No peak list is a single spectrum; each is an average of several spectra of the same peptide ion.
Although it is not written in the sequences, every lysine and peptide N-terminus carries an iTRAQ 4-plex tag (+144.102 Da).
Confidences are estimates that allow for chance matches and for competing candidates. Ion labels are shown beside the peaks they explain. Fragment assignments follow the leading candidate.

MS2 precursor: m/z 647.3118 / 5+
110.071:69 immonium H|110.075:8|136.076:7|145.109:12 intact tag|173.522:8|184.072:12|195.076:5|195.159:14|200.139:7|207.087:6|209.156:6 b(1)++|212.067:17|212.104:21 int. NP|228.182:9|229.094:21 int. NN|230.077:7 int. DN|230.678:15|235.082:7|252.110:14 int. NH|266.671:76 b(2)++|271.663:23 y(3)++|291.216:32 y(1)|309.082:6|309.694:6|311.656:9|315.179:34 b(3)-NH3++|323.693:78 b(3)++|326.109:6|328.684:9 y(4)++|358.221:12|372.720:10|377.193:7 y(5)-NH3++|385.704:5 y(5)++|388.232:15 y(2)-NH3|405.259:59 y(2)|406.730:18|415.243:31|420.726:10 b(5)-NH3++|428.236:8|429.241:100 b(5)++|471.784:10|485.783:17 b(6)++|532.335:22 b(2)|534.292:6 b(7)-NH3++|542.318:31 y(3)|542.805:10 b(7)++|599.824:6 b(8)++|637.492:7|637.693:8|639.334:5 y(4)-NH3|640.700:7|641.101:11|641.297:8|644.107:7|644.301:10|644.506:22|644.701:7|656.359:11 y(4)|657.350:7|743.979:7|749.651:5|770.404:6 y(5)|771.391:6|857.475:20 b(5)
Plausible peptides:
1) KDNPNINNNNNHNNTNNNNNNHNK - 99%
Modifications: only the fixed ones | Molecular formula: C119[13C]9H202N49[15N]3O47 | Theoretical neutral mass: 3231.5228 Da | Explained intensity: 68%

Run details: Taxonomy: Plasmodium falciparum. Note that fragmentation was by HCD.